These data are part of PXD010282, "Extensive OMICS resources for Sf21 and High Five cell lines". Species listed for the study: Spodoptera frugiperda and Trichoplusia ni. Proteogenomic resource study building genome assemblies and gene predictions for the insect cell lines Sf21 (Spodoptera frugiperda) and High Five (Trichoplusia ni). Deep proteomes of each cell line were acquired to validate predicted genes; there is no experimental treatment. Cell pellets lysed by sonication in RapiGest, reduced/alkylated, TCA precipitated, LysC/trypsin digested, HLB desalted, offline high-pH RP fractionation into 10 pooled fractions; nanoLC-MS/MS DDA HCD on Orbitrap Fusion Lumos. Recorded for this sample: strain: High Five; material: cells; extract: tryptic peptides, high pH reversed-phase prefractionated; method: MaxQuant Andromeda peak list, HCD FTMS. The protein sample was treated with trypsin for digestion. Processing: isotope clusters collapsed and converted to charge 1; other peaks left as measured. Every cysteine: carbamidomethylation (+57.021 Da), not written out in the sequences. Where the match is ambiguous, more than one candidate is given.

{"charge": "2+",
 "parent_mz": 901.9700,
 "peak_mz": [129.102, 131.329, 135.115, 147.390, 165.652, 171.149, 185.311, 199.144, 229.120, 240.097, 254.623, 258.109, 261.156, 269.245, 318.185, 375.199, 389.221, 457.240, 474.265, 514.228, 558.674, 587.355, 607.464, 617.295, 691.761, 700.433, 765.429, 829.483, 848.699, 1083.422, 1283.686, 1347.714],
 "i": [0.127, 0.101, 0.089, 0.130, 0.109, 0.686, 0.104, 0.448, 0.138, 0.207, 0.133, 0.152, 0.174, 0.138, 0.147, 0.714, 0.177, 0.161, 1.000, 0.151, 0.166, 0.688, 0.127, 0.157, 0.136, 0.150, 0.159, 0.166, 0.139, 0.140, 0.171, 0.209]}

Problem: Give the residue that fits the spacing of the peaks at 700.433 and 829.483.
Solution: The separation is 129.050, consistent with glutamate (E) at residue mass 129.043.

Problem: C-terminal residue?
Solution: Residue: lysine (K).

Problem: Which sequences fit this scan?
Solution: VVEQGSLNM(ox)EIIVNNK
Chance of being right: 0.99
Close rivals: none found

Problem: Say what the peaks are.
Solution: 261.16 is y2+; 375.20 is y3+; 474.27 is y4+; 587.36 is y5+; 700.43 is y6+; 829.48 is y7+; 1347.71 is y12+; 199.14 is b2+; 129.10 is y1-H2O+; 457.24 is y4-NH3+; 171.15 is a2+; 229.12 is internal-VE; 240.10 is internal-EQ-H2O; 258.11 is internal-EQ

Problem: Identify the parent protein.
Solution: UTP--glucose-1-phosphate uridylyltransferase (LOC113501660, A0A7E5WD39, Trichoplusia ni), residues 354 to 369.

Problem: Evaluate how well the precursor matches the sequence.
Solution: Calculated m/z 901.9695 implies an error of +0.6 ppm.

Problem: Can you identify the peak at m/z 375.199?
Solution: mz=375.199; ion=y3+; description=the last 3 residues (NNK), charge 1+

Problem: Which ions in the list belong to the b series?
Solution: b2.